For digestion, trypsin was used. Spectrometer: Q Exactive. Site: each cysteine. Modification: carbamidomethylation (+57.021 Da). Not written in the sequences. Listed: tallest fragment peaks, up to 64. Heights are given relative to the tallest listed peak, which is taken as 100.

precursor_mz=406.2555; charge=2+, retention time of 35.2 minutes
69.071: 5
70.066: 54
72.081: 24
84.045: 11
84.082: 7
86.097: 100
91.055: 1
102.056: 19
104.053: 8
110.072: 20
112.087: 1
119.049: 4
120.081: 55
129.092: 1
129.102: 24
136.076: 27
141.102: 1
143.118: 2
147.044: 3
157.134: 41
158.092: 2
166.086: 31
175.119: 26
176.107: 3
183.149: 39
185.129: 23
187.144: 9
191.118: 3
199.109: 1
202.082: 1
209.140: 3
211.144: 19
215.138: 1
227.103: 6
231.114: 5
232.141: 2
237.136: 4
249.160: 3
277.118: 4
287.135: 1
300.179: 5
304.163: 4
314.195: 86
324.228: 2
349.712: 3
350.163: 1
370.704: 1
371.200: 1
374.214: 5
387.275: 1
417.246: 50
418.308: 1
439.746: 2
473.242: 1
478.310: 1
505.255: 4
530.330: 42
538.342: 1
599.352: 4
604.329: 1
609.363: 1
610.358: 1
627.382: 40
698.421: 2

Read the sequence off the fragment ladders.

In neutral form, the 2+ precursor at m/z 406.2555 has a mass of 810.496 Da.

The y-ion series, read from the C-terminus, with a start of 19.018 (water plus a proton):
y1 175.119: +156.101 = R
y2 304.163: +129.044 = E
y3 417.246: +113.083 = L/I
y4 530.330: +113.084 = L/I
y5 627.382: +97.052 = P
y6 698.421: +71.039 = A
Final y -> MH+: 113.08 = L/I

The matching peptide is IAPLLER; 810.496 Da is its calculated mass. The masses do not tell L from I, so that choice is not read from the ladders.

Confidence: high, 99%
Explained peaks: [(175.12, "y1 +R"), (304.16, "y2 +E"), (417.25, "y3 +L"), (530.33, "y4 +L"), (627.38, "y5 +P"), (314.20, "y5^2"), (698.42, "y6 +A"), (349.71, "y6^2"), (185.13, "b2 +IA"), (158.09, "y1-17"), (287.14, "y2-17"), (610.36, "y5-17"), (157.13, "a2"), (183.15, "PL-28 internal"), (211.14, "PL internal"), (324.23, "PLL internal"), (70.07, "immonium P"), (84.05, "immonium E-18"), (86.10, "immonium L/I"), (102.06, "immonium E"), (112.09, "immonium R-17")]